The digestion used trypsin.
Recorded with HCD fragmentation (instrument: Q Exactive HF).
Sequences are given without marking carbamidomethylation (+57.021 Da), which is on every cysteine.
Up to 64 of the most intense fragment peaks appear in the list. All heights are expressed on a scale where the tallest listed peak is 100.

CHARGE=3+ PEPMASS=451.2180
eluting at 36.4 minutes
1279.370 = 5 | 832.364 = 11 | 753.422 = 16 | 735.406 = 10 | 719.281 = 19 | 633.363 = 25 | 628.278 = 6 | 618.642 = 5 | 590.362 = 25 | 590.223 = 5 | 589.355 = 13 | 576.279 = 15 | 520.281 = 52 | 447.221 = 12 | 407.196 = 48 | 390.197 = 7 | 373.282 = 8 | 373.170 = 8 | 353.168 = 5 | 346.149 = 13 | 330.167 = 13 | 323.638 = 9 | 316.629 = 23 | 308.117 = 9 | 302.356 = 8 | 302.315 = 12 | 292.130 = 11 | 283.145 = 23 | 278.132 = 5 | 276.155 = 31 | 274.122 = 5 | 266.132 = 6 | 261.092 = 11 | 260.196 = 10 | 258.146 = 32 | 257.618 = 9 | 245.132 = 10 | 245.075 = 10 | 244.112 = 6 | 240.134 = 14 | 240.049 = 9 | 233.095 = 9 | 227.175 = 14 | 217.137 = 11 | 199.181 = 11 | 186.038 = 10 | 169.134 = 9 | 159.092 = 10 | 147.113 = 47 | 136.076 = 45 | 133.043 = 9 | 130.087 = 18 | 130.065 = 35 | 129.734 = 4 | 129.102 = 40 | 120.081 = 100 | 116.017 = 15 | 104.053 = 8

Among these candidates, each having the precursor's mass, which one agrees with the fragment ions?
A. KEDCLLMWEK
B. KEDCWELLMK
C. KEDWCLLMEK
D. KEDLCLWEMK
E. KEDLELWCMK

Option: C; peptide: KEDWCLLMEK. Matched b and y fragment ions: 4 for A, 5 for B, 9 for C, 4 for D and 3 for E.

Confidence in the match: 0.99
Assignments: 104.05 immonium M, 129.10 y1-H2O, 130.09 y1-NH3, 133.04 immonium C(cam), 147.11 y1, 159.09 immonium W, 240.13 b2-H2O, 258.15 b2, 276.16 y2, 373.17 b3, 407.20 y3, 520.28 y4, 633.36 y5, 719.28 b5, 832.36 b6